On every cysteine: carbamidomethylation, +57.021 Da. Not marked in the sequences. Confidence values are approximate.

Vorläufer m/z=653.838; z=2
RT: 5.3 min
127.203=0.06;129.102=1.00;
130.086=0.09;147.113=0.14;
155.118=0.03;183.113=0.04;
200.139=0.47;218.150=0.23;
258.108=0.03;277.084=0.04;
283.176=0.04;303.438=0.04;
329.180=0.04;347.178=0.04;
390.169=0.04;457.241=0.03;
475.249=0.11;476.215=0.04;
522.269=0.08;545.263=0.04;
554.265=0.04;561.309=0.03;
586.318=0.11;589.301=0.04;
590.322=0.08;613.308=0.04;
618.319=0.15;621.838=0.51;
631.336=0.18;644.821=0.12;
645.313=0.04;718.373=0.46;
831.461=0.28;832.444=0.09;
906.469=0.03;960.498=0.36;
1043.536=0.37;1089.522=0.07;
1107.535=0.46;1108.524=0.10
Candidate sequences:
#1 AKM(ox)ELSGVQEAK (confidence 0.99)
Elemental formula: C54H95N15O20S | Calculated monoisotopic mass: 1305.6599 Da | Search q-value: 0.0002 | Stretches of unproven order: G7-V8
Annotated peaks:
147.11  y1 +K
218.15  y2 +A
475.25  y4 +QE
631.34  y6 +GV
718.37  y7 +S
831.46  y8 +L
1107.54  y10 +M(ox)E
554.27  y10^2+
618.32  y11^2+ +K
200.14  b2 +AK
347.18  b3 +M(ox)
476.22  b4 +E
589.30  b5 +L
960.50  b9
1089.52  b10 +E
545.26  b10^2+
129.10  y1-H2O
130.09  y1-NH3
329.18  y3-H2O
457.24  y4-H2O
1043.54  y10-CH4SO
522.27  y10-CH4SO^2+
586.32  y11-CH4SO^2+
183.11  b2-NH3
283.18  b3-CH4SO
561.31  a5
621.84  parent-CH4SO^2+
644.82  parent-H2O^2+
645.31  parent-NH3^2+
258.11  internal QE
277.08  internal M(ox)E
390.17  internal M(ox)EL

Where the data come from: Enzyme used for proteolysis: trypsin. Precursor fragmentation: HCD.